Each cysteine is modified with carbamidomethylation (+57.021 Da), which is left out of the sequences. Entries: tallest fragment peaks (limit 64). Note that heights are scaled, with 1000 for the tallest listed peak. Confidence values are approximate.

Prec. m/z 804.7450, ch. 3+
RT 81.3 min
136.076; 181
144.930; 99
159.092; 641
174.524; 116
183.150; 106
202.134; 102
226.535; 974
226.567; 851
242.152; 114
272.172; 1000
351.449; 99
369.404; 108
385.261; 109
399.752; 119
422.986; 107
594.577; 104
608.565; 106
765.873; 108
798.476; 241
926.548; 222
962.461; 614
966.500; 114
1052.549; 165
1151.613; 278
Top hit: KAGLEPGNGEVVWLPLDYSDPR
P(correct): 60%
Runners-up: n/a
Fragment annotation: immonium Y = 136.08 | immonium W = 159.09 | internal-AGL = 242.15 | y2 = 272.17 | y8 = 962.46 | b11 = 1052.55 | b12 = 1151.61

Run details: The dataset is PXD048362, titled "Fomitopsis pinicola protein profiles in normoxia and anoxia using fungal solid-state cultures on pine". The material is from Fomitopsis pinicola. The proteins were cleaved with trypsin. Measured on Orbitrap Exploris 480.